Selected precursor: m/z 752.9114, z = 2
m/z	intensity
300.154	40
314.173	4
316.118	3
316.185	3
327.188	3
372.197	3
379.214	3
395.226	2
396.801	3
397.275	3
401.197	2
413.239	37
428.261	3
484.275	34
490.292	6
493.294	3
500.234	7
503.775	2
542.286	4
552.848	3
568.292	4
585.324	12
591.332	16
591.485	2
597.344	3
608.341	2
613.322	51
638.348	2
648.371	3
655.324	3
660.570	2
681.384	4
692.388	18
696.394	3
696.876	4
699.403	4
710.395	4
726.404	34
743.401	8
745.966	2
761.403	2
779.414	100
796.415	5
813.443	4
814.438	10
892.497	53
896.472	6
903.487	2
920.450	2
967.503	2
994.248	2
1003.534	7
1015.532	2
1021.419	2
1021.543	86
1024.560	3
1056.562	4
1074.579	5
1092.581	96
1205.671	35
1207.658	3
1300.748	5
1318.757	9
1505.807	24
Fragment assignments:
490.292,y3
591.332,y4
692.388,y5
779.414,y6
892.497,y7
1021.543,y8
1092.581,y9
1205.671,y10
1318.757,y11
300.154,b3
413.239,b4
484.275,b5
613.322,b6
726.404,b7
813.443,b8
1015.532,b10
761.403,y6-H2O
1003.534,y8-H2O
1074.579,y9-H2O
1300.748,y11-H2O
395.226,b4-H2O
896.472,b9-H2O
585.324,a6
314.173,internal-LAE
316.185,internal-TK[+86.0368]
Proposed sequence: DALLAELSTTK[+86.0368]EK (strong, 90%)
Share of listed intensity explained: 81%
Protein match: Early endosome antigen 1 (Eea1, Q8BL66)
Residues: 849-861
Taxon: Mus musculus

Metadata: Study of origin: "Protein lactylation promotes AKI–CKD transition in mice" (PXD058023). The origin of the sample is Mus musculus. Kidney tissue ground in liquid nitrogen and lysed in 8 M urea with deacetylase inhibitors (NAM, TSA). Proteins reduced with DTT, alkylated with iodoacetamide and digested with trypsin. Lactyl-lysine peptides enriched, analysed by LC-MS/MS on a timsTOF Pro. Conditions of this sample: material: kidney. The proteins underwent trypsin digestion. Instrument | timsTOF Pro. Where isotope peaks gave a fragment's charge, it was converted to its singly charged m/z.